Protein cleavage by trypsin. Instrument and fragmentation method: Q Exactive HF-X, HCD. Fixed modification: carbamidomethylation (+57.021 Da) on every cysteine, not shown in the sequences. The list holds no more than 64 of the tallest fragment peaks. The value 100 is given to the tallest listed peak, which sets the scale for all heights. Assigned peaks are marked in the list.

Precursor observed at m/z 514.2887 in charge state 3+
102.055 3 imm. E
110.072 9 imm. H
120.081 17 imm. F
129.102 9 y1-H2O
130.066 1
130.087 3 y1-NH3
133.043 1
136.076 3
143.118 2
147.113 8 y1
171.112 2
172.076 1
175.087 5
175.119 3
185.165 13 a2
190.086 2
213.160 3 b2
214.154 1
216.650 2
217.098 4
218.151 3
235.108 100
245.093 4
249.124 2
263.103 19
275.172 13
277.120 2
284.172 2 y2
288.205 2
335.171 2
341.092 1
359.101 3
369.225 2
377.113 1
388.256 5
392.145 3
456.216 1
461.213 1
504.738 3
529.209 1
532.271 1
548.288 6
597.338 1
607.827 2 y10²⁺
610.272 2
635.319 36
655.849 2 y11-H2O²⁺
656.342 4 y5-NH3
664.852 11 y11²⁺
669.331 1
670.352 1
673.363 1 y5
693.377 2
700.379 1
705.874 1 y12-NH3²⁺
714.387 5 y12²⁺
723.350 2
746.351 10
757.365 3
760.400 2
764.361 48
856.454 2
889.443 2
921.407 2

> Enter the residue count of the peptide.
Residues: 13.

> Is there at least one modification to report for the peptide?
None to report.

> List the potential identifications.
LVNNGEKLEFLHK - 0.99
Apparently also in the isolation window: DFESCLGAK [z=2] - 218.151 -> y2, 263.103 -> b2, 275.172 -> y3, 388.256 -> y4, 392.145 -> b3, 548.288 -> y5, 635.319 -> y6, 764.361 -> y7